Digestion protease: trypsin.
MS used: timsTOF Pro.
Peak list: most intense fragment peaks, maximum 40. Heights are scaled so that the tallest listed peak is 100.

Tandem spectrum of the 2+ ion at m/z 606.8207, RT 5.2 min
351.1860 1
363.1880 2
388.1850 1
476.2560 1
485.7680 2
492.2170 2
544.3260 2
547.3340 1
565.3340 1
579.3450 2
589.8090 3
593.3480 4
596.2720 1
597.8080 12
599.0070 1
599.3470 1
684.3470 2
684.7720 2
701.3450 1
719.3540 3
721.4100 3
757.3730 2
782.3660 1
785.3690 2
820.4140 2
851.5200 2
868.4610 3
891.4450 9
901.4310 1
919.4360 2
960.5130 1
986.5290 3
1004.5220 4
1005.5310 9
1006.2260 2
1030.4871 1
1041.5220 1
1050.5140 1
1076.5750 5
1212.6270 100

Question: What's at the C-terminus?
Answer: Lysine [K].

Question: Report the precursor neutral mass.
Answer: First m/z − 1.00728, then × 2: 1211.627 Da.

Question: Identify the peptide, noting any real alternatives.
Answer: HALATVQESEK (confidence 99%)

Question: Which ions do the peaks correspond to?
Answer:
y3 363.1880
y6 719.3540
y7 820.4140
y8 891.4450
y9 1004.5220
b6 593.3480
b7 721.4100
y6-H2O 701.3450
y9-H2O 986.5290
b5-H2O 476.2560
prec-H2O^2 597.8080
prec 1212.6270

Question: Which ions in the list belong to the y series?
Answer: y3, y6, y7, y8 and y9.

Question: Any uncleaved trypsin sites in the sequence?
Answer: None were missed.

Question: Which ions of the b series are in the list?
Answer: b6 and b7.